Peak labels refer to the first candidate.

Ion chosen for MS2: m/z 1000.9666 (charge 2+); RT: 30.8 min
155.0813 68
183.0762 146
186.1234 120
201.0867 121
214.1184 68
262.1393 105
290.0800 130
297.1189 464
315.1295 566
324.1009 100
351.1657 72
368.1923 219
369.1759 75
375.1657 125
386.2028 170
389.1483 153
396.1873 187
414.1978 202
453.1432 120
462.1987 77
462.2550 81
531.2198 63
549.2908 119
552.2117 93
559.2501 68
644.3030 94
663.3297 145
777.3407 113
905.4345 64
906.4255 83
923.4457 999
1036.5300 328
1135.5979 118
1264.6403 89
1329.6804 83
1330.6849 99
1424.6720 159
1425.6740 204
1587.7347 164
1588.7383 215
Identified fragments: 262.1393 y(2); 462.2550 y(4); 549.2908 y(5); 663.3297 y(6); 923.4457 y(8); 1036.5300 y(9); 1135.5979 y(10); 1264.6403 y(11); 1424.6720 y(12); 1587.7347 y(13); 201.0867 b(2); 315.1295 b(3); 414.1978 b(4); 905.4345 y(8)-H2O; 906.4255 y(8)-NH3; 183.0762 b(2)-H2O; 297.1189 b(3)-H2O; 396.1873 b(4)-H2O; 559.2501 b(5)-H2O; 386.2028 a(4); 186.1234 internal NV-CO; 214.1184 internal NV; 290.0800 internal C(cam)E; 324.1009 internal YC(cam); 375.1657 internal PYN; 389.1483 internal C(cam)EV; 453.1432 internal YC(cam)E; 462.1987 internal PYNS; 552.2117 internal VYC(cam)E; 1425.6740 y(12) isotope; 1588.7383 y(13) isotope
Proposed peptide: EANVYC(cam)EVLPYNSSIDK (almost certain)
PTMs: carbamidomethylation on C6
Calculated monoisotopic mass: 1999.9197 Da
Precursor mass error: -0.5 ppm
Share of listed intensity explained: 87%
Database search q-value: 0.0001
Source protein: GMP synthase [glutamine-hydrolyzing] (guaA, A3DCD4)
Position in protein: 25-41
Protein's organism: Acetivibrio thermocellus
Observed mass: 1999.919 Da
Residues whose order the peaks leave open: E1-A2, P10-Y11, S14-I15, D16-K17

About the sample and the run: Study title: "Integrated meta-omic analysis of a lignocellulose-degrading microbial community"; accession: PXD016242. Conditions of this sample: organism: SEM1b microbial consortium (Ruminiclostridium thermocellum, Coprothermobacter proteolyticus, Methanothermobacter thermautotrophicus and others); material: cells from culture; medium: spruce cellulose medium; time: 13 h. The protease here was trypsin. Run on Q Exactive, fragmented with HCD.